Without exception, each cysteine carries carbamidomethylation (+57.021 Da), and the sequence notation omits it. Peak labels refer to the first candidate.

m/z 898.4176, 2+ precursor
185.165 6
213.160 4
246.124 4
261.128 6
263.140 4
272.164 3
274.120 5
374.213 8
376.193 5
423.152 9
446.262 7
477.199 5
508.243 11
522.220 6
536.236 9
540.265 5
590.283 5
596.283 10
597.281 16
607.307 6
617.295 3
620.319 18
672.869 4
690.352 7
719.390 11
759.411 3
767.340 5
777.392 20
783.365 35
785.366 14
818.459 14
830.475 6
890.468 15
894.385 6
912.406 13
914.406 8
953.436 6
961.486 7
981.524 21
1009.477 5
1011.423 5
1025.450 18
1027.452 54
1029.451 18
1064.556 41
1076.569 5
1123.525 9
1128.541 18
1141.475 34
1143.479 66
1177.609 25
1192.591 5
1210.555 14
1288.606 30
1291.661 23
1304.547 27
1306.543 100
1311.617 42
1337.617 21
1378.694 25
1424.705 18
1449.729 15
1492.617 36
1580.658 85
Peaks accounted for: 446.262 is y(4); 759.411 is y(7); 830.475 is y(8); 961.486 is y(9); 1337.617 is y(12)
Top hit: SSGNLCDTMAEAIAVEK
How sure: moderate
Other candidates: EDARRLQCM[Oxidation]LNSMR (very weak)
The evidence is split between these peptides.
Observed mass: 1794.821 Da
Likely co-fragmented peptide: AIVASNIM[Oxidation]YVVGQYPR, 2+, precursor 898.98. Ions: 620.319 is y(5); 719.390 is y(6); 818.459 is y(7); 981.524 is y(8)

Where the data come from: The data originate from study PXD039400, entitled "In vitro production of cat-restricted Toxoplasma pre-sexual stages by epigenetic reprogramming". Organisms in this study: Homo sapiens and Toxoplasma gondii RH. Sample details: strain: RH AP2XII-1 mAID / AP2XI-2 mAID; material: infected human foreskin fibroblast cells; genotype: AP2XII-1 and AP2XI-2 conditional double knockdown (auxin-inducible degron); treatment: indole-3-acetic acid (AP2 depletion); time: 48 h; medium: DMEM with 10% fetal bovine serum. Cleaved with trypsin. Source instrument: Q Exactive HF.